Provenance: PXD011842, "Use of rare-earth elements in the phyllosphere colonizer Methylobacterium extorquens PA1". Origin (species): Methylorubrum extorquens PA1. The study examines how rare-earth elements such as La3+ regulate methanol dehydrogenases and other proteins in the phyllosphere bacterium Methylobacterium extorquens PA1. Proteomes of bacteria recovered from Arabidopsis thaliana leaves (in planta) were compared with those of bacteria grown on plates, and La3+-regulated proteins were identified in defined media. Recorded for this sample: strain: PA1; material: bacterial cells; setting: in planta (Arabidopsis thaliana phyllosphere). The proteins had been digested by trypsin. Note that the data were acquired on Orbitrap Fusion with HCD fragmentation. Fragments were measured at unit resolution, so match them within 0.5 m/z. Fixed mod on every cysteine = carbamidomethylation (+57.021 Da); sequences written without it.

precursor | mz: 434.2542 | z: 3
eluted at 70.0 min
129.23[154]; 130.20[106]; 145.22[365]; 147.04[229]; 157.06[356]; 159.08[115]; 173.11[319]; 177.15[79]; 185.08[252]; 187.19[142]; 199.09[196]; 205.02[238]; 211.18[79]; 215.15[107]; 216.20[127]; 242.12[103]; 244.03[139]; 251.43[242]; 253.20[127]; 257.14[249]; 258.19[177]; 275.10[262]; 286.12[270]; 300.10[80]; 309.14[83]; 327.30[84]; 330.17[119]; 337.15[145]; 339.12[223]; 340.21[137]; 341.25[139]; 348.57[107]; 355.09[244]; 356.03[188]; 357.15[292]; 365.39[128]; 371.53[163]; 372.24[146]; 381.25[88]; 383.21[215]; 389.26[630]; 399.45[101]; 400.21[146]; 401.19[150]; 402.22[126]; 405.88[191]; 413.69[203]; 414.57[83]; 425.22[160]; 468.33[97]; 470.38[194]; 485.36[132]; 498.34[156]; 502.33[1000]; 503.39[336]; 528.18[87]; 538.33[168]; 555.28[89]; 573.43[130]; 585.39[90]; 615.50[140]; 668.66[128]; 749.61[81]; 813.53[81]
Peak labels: 147.04 [y(1) +K] | 275.10 [y(2) +Q] | 389.26 [y(3) +N] | 502.33 [y(4) +L] | 615.50 [y(5) +I] | 173.11 [b(2) +TA] | 286.12 [b(3) +I] | 357.15 [b(4) +A] | 470.38 [b(5) +L] | 585.39 [b(6) +D] | 400.21 [b(8)++ +TI] | 257.14 [y(2)-H2O] | 145.22 [a(2)] | 503.39 [y(4) iso1]
Interpretation: TAIALDTILNQK (0.99)
Mods: none
Calculated monoisotopic mass: 1299.7398 Da
Precursor mass error: +0.7 ppm
Intensity explained: 39%
Backbone bonds with an ion: 10 of 11
From protein: ATP synthase subunit alpha (atpA, A9W2R3)
Precursor neutral mass: 1299.741 Da